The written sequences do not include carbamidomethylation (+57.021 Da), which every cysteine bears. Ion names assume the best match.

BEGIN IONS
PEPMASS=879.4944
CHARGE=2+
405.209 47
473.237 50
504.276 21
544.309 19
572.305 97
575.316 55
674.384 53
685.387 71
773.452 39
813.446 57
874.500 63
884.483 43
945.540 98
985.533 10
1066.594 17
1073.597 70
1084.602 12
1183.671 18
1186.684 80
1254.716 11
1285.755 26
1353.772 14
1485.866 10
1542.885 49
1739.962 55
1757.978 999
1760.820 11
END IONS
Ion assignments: 1757.978 -> parent | 945.540 -> y11 | 572.305 -> b5 | 1186.684 -> y13 | 685.387 -> b6 | 1073.597 -> y12 | 874.500 -> y10 | 813.446 -> b7 | 575.316 -> y7 | 674.384 -> y8 | 473.237 -> b4 | 1542.885 -> y16 | 405.209 -> y5 | 884.483 -> b8 | 773.452 -> y9 | 1285.755 -> y14 | 504.276 -> y6 | 544.309 -> a5 | 1183.671 -> b11 | 1066.594 -> b10-H2O | 1353.772 -> b13 | 1084.602 -> b10 | 1254.716 -> b12 | 1485.866 -> y15 | 985.533 -> b9
Proposed peptide: SQGK(lac)VLQATVVAVGSGGK
Assignment confidence: strong
Mods: lactylation on K4
Theoretical neutral mass: 1756.9683 Da
Error: +3.4 ppm
Share of listed intensity explained: 97%
Backbone bonds with an ion: 12 of 17
Order taken from the database: S1-Q2, G14-K18

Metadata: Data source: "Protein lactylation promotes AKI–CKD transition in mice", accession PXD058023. The sample derives from Mus musculus. Conditions of this sample: material: kidney. The protease used was trypsin. Measured on timsTOF Pro. The software merged each recognised isotope cluster into one peak at charge 1.